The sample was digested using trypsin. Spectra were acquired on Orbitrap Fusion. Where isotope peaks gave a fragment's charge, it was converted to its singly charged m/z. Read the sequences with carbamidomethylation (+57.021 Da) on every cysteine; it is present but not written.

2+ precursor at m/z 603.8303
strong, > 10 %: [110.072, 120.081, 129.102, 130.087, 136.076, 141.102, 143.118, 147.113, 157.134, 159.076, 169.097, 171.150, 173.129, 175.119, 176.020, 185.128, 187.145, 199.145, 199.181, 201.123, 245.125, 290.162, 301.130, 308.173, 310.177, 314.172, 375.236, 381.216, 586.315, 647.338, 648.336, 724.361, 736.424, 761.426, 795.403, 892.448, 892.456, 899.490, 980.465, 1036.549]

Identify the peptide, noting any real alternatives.
GLHYLLEAYK (very strong, 99%)

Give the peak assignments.
H immonium: 110.072
Y immonium: 136.076
y(1)-H2O: 129.102
y(1): 147.113
b(3)-H2O: 290.162
y(1)-NH3: 130.087
b(3): 308.173
int LEA: 314.172
a(2): 143.118
y(8): 1036.549
y(7): 899.490
y(2): 310.177
y(6): 736.424
y(3): 381.216

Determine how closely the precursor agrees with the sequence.
Computed m/z 603.8295, giving +1.3 ppm error.

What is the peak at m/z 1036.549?
At m/z 1036.549 the ion is y(8), which denotes the last 8 residues (HYLLEAYK), charge 1+.

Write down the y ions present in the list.
y1, y2, y3, y6, y7 and y8.